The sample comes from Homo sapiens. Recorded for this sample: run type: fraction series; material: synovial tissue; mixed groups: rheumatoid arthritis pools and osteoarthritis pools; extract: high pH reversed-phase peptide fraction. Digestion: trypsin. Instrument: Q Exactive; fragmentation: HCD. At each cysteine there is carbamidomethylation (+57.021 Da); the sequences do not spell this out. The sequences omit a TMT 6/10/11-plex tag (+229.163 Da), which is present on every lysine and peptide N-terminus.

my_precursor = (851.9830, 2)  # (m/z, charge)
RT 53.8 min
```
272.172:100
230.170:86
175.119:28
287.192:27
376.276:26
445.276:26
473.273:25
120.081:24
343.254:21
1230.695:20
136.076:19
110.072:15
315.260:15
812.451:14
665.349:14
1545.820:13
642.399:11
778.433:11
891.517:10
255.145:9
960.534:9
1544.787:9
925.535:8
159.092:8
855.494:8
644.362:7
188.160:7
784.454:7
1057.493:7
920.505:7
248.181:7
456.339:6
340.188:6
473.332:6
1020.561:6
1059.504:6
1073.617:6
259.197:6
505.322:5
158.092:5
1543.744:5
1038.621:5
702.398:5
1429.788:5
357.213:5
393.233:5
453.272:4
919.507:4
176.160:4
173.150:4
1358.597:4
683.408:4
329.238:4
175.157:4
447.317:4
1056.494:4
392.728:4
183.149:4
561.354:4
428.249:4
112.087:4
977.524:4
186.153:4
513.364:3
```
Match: GWPLELLCEK (probable, 95%)
Chemical formula: C73[13C]8H129N15[15N]2O20S
Error: -0.9 ppm
Intensity explained: 43%
Bonds covered: 8 of 9
Residues whose order the peaks leave open: P3-L4
Labelled peaks: cleaved tag (230.17) | b1 (287.19) | y1 (376.28) | a2 (445.28) | b2 (473.27) | y8 (1230.70) | b5 (812.45) | y3 (665.35) | y4 (778.43) | y5 (891.52) | b6 (925.54) | imm. W (159.09) | a5 (784.45) | internal PLE (340.19) | y6 (1020.56) | a1 (259.20) | y2 (505.32) | b7 (1038.62) | internal PLEL (453.27) | b4 (683.41)